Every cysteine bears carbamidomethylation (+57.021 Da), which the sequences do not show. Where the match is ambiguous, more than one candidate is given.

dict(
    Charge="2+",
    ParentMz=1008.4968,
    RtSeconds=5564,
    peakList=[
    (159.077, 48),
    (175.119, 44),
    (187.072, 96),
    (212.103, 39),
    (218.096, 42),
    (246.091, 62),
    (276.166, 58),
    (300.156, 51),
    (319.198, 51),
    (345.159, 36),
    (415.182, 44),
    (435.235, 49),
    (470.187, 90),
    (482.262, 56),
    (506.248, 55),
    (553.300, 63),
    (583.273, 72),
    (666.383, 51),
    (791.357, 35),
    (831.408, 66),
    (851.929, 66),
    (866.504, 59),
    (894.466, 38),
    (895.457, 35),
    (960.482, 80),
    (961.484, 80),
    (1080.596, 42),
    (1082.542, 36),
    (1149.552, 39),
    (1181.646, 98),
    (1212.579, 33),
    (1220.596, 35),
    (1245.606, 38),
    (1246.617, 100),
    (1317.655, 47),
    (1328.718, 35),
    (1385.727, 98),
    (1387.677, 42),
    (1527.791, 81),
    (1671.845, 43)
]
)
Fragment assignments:
a2	159.077
b2	187.072
b3	300.156
y3	319.198
b4	415.182
y4	482.262
y5	553.300
y6	666.383
y8	866.504
y10	1080.596
y11	1181.646
y12	1328.718
y13	1385.727
Top candidate: DALDSEGFTDVSILAYTAK
Confidence: 99%
Modified residues: none
Elemental formula: C89H138N20O33
Calculated mass: 2014.9735 Da
Precursor mass error: +2.7 ppm
Intensity explained: 35%
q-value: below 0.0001
From protein: Delta-aminolevulinic acid dehydratase (ALAD, D8LEC7)
Protein's organism: Ectocarpus siliculosus
Stretches of unproven order: D1-A2, S5-E6, D10-V11, S12-I13, T17-K19

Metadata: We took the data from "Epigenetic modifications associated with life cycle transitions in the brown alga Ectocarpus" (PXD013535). The sample was taken from Ectocarpus siliculosus. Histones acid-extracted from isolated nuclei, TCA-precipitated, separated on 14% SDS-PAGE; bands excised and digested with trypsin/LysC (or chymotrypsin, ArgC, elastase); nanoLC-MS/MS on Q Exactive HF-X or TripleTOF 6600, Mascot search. Conditions of this sample: strain: Ec32; material: histones from isolated nuclei; extract: acid-extracted histones, SDS-PAGE gel band, protease digest. Digest: trypsin. Which instrument and fragmentation? Q Exactive HF-X and HCD.